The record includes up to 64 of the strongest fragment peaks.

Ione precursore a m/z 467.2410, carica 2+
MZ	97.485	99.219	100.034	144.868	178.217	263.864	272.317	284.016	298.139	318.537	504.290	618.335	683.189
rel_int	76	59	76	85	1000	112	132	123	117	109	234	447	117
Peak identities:
504.290  y3 +SK[+114.0429]R
618.335  y4 +N
298.139  b3-18
ID: DSLNSK[+114.0429]R (90%)
Mass error: -0.1 ppm
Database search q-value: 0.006
Residues the ladder does not order: D1-L3, S5-R7

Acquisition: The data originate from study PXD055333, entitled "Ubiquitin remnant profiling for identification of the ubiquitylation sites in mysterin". Sample organism: Homo sapiens. Recorded for this sample: strain: HEK293T; material: cells; genotype: mysterin ATPase mutant (K2426A/K2775A) overexpression; extract: K-ε-GG ubiquitin remnant peptide enrichment. The protease here was trypsin. Note that the data were acquired on Orbitrap Fusion Lumos with HCD fragmentation.